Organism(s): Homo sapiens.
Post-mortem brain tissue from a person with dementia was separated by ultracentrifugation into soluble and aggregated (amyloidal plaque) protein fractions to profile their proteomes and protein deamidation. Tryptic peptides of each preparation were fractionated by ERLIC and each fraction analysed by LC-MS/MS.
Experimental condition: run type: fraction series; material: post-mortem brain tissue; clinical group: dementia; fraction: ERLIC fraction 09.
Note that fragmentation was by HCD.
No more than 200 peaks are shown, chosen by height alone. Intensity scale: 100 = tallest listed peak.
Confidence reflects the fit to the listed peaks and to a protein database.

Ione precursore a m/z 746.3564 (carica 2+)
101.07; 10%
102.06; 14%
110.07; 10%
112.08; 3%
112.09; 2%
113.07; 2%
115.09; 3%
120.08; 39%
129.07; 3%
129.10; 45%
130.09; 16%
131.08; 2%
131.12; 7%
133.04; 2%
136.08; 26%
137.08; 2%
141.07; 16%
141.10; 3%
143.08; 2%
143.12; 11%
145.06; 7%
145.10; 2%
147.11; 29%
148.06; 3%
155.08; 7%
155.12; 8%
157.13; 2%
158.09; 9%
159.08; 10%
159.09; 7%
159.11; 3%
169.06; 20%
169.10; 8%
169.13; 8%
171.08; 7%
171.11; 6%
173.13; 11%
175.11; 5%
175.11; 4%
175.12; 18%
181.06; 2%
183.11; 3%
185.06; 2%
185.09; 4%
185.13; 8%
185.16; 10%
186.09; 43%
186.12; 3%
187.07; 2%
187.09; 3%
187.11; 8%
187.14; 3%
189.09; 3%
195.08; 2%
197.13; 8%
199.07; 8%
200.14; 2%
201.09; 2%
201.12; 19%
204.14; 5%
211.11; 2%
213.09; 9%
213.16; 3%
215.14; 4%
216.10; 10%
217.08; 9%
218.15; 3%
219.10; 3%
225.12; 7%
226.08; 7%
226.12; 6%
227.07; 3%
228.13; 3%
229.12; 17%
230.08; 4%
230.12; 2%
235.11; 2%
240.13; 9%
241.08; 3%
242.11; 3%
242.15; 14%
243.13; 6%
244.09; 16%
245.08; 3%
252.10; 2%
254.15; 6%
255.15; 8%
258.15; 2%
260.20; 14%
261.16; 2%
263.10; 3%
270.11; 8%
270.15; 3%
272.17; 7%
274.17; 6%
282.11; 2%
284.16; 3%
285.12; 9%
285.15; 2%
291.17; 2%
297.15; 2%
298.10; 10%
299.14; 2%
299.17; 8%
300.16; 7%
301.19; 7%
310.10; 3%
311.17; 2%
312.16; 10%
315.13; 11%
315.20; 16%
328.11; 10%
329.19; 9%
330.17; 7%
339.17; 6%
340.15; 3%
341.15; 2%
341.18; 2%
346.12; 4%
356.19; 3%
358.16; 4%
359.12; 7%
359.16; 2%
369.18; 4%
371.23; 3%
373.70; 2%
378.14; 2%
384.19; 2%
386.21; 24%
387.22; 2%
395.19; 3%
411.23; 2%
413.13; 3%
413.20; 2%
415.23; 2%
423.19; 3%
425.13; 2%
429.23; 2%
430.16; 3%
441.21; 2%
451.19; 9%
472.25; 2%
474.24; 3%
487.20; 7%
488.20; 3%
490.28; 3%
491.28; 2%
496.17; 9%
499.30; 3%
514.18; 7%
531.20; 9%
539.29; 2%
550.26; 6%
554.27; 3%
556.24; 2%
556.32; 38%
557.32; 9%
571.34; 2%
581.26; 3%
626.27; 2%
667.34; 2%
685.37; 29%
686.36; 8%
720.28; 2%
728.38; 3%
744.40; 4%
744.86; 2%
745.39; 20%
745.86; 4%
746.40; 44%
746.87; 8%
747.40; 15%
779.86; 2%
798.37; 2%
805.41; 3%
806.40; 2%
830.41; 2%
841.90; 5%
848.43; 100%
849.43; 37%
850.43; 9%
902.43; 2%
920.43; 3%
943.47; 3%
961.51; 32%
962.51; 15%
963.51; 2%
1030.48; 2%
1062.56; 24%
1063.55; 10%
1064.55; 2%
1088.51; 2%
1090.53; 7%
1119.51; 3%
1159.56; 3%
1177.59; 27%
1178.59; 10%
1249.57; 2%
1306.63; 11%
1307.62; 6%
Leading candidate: ANQ(+0.98)DTIYEGIGGPR
How sure: 0.99
Not ruled out: nothing close
Modified residues: deamidation on Q3 | Theoretical neutral mass: 1490.7001 Da | Mass error: -1.3 ppm | Bond coverage: 12 of 13 | Protein match: Collagen alpha-1(V) chain (COL5A1, P20908) | Protein's organism: Homo sapiens | Order taken from the database: A1-N2
Interpreted peaks:
y8 848.43
b2 186.09
y6 556.32
y8 isotope 849.43
y9 961.51
y7 685.37
y11 1177.59
imm Y 136.08
y10 1062.56
y4 386.21
b2-NH3 169.06
y1 175.12
int NQ(+0.98) 244.09
y9 isotope 962.51
imm E 102.06
int GI-CO 143.12
y12 1306.63
b3 315.13
int NQ(+0.98)-CO 216.10
int Q(+0.98)DT-H2O 328.11
int EG-CO 159.08
b3-NH3 298.10
y11 isotope 1178.59
int DTI-H2O 312.16
y3 329.19
y8 2nd isotope 850.43
a2 158.09
int DT 217.08
y6 isotope 557.32
b5 531.20
y2-NH3 255.15
int TI-H2O 197.13
int DT-H2O 199.07
int DTI 330.17
y2 272.17
int NQ(+0.98)D 359.12
int GP 155.08
b5-NH3 514.18
int EGI 300.16
int GI 171.11
int TI 215.14
int Q(+0.98)DT 346.12
y4-NH3 369.18
y5 499.30
b4-NH3 413.13
int TI-CO 187.14
b2 isotope 187.09
b4 430.16
int GIG 228.13
int DT-CO 189.09
int Q(+0.98)D 245.08
int EG 187.07
imm Y isotope 137.08
y4 isotope 387.22
imm R-NH3 112.09
y6-NH3 539.29
y9-H2O++ 472.25
y8-H2O 830.41